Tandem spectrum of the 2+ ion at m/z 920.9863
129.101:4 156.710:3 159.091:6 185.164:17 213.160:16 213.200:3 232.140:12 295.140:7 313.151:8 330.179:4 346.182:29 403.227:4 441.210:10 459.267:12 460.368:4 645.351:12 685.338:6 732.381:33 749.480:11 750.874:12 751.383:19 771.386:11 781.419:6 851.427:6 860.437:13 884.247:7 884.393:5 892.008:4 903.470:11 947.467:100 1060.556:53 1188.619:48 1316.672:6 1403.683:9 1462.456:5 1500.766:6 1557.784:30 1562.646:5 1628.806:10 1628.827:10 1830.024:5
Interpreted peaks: imm. W 159.091 | a2 185.164 | b2 213.160 | y2 232.140 | int(PSQ-H2O) 295.140 | int(PSQ) 313.151 | y3 346.182 | int(PSQQ) 441.210 | y4 459.267 | y5 645.351 | y6 732.381 | y13²⁺ 750.874 | b8 781.419 | y7 860.437 | y8 947.467 | y9 1060.556 | y10 1188.619 | y11 1316.672 | y12 1403.683 | y13 1500.766 | y14 1557.784 | y15 1628.806
Top candidate: LVAGPSQQISQSWINGR
Confidence in the match: very high
Molecular formula: C80H129N25O25; Calculated mass: 1839.9591 Da; Precursor mass error: -0.6 ppm; Bond coverage: 14 of 16; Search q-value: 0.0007; From protein: Oxygen tolerance (SAMN05444388_10993, A0A1M5S1N8); Taxon: Flavobacterium johnsoniae; Observed mass: 1839.958 Da; Residues the ladder does not order: L1-V2, G16-R17

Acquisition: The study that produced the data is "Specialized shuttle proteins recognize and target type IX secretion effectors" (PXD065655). The sample under study is from Flavobacterium johnsoniae. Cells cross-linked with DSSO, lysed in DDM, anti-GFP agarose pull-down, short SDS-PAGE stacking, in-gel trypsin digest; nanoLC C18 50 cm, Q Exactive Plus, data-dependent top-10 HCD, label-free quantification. The sample: strain: CJ1827 (streptomycin-resistant derivative of ATCC 17061); material: cell lysate; medium: Casitone Yeast Extract (CYE); extract: anti-GFP co-immunoprecipitation after DSSO cross-linking. Protein cleavage by trypsin. The mass spectrometer used for acquisition was Q Exactive Plus. The software merged each recognised isotope cluster into one peak at charge 1.